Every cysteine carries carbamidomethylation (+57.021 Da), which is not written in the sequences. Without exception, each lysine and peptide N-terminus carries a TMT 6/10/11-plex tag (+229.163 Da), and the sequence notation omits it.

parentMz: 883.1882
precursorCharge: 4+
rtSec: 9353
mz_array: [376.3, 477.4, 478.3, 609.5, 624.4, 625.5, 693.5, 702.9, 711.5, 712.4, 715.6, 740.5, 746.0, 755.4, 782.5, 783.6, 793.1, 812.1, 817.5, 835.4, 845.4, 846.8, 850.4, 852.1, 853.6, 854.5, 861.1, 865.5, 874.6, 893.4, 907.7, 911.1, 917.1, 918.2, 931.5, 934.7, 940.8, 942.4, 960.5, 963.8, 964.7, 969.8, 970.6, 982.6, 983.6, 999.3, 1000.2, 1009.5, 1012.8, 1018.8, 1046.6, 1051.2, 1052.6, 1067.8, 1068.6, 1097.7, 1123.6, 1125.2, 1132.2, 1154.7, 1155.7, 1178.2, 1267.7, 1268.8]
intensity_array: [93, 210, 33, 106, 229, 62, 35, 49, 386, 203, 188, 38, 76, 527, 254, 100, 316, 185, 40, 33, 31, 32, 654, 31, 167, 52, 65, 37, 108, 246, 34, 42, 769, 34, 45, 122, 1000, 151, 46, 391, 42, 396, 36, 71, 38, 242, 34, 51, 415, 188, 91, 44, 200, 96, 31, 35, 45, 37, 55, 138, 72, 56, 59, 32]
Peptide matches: {"NMQCPKPDCMYLHELGDEAASFTK": "secure"}
Modified residues: only the fixed ones
Elemental formula: C144[13C]12H244N35[15N]3O46S4
Precursor mass error: +3.4 ppm
Explained intensity: 79%
Assignments:
376.3	y(1)
477.4	y(2)
624.4	y(3)
711.5	y(4)
782.5	y(5)
853.6	y(6)
982.6	y(7)
1097.7	y(8)
1154.7	y(9)
1267.7	y(10)
1051.2	y(16)++
609.5	b(6)++
715.6	b(8)++
861.1	b(10)++
942.4	b(11)++
999.3	b(12)++
1067.8	b(13)++
1132.2	b(14)++
755.4	b(14)+++
793.1	b(15)+++
812.1	b(16)+++
850.4	b(17)+++
893.4	b(18)+++
917.1	b(19)+++
940.8	b(20)+++
969.8	b(21)+++
1018.8	b(22)+++
1052.6	b(23)+++
693.5	y(4)-H2O
478.3	y(2) M+1
625.5	y(3) M+1
712.4	y(4) M+1
783.6	y(5) M+1
854.5	y(6) M+1
983.6	y(7) M+1
1155.7	y(9) M+1
1268.8	y(10) M+1

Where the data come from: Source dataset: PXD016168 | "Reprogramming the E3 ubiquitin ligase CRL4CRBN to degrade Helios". Source organism: Homo sapiens. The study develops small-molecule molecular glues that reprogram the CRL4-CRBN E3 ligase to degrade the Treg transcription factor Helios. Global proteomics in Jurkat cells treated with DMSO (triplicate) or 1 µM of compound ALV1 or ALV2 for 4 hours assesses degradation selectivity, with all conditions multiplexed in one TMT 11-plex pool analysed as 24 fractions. The sample: run type: fraction series; strain: Jurkat; material: cells; health: T-cell acute lymphoblastic leukemia cell line; time: 4 hours; tmt channels: vehicle (DMSO) x3, ALV1 1 µM, ALV2 1 µM; fraction: 12. Protease: trypsin. The spectra come from Orbitrap Fusion Lumos, and fragmentation was by CID. Fragment tolerance: 0.5 m/z.